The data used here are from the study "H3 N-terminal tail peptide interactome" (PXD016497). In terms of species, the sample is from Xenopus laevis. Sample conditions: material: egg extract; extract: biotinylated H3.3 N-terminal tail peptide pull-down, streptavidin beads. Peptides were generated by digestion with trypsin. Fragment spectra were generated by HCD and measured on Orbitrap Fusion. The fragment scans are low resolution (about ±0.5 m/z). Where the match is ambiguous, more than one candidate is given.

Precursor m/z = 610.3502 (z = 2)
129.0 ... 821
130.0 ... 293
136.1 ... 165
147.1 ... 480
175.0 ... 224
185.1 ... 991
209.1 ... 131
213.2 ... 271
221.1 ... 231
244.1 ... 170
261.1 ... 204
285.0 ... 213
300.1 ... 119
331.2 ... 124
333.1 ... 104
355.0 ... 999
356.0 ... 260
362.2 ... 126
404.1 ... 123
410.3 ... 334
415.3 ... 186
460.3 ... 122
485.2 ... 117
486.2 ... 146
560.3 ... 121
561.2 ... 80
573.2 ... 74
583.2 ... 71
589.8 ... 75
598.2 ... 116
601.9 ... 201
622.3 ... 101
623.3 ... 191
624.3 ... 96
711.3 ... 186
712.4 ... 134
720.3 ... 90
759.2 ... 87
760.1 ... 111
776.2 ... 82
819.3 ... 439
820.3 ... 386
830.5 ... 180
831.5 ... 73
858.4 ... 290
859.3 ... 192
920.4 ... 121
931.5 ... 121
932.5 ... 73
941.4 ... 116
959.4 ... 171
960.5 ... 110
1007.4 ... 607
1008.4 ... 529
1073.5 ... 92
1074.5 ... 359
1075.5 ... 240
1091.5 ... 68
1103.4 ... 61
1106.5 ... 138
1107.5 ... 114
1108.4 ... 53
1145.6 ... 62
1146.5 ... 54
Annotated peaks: 147.1 -> y_1, 331.2 -> y_3, 460.3 -> y_4, 623.3 -> y_5, 819.3 -> y_7, 410.3 -> y_7++, 920.4 -> y_8, 1007.4 -> y_9, 1106.5 -> y_10, 213.2 -> b_2, 300.1 -> b_3, 1073.5 -> b_10, 129.0 -> y_1-H2O, 185.1 -> a_2, 136.1 -> immonium Y, 624.3 -> y_5 13C, 1107.5 -> y_10 13C
First choice: IVSTPVYEALK (high)
Modified residues: none
Chemical formula: C57H94N12O17
Theoretical neutral mass: 1218.6860 Da
Bond coverage: 8 of 10
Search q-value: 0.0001
Organism: Xenopus laevis